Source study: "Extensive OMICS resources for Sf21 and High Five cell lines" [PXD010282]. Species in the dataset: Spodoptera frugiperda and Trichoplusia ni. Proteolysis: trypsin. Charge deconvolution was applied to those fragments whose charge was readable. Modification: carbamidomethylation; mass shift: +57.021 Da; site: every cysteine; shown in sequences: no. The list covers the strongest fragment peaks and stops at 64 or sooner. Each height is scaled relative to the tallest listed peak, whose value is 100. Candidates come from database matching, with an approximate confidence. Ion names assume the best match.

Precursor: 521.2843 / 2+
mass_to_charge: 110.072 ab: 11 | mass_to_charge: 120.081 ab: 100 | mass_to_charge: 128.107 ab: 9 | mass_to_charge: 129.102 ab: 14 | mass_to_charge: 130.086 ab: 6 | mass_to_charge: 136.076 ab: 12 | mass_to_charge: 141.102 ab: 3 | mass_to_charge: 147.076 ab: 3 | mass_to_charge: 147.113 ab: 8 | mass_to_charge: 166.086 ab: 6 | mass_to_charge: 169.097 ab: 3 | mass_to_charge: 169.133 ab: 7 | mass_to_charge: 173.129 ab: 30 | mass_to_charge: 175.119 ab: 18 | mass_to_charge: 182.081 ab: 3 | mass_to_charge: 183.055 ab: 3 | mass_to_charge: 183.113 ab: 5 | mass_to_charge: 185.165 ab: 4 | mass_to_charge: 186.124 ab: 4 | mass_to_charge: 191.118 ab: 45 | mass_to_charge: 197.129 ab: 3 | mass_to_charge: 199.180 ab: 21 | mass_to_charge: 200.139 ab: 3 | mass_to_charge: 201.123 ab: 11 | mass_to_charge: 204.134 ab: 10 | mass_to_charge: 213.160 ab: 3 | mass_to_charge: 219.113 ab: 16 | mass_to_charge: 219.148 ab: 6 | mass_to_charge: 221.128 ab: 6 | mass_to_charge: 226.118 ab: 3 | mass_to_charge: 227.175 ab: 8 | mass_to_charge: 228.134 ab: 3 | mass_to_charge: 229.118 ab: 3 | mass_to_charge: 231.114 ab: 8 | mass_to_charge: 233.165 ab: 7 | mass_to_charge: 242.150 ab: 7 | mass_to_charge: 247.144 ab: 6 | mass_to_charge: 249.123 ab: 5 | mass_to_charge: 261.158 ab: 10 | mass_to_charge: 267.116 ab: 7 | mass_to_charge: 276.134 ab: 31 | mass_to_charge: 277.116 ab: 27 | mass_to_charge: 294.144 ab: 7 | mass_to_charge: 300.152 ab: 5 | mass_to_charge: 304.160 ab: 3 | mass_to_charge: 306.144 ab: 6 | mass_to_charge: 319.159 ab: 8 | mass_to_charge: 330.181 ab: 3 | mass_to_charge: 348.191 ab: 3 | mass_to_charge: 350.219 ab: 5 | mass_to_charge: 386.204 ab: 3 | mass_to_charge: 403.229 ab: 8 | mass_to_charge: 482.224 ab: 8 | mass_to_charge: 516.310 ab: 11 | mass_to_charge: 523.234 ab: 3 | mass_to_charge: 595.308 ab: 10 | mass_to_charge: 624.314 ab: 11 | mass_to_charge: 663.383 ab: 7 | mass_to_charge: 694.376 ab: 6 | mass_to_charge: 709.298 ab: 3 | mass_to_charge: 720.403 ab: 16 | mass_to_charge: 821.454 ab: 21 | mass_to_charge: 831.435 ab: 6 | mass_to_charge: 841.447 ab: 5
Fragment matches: 120.081 -> immonium F, 129.102 -> y1-H2O, 130.086 -> y1-NH3, 136.076 -> immonium Y, 147.113 -> y1, 173.129 -> a2, 183.113 -> b2-H2O, 186.124 -> y2-H2O, 201.123 -> b2, 204.134 -> y2, 319.159 -> y3, 330.181 -> b3-H2O, 348.191 -> b3, 482.224 -> y4, 595.308 -> y5, 694.376 -> y6, 841.447 -> y7
Likeliest peptide: VTFVLYDGK (secure, 99%)
Modified residues: none
Calculated mass: 1040.5542 Da
Error: -0.2 ppm
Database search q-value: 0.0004
Residues whose order the peaks leave open: V1-T2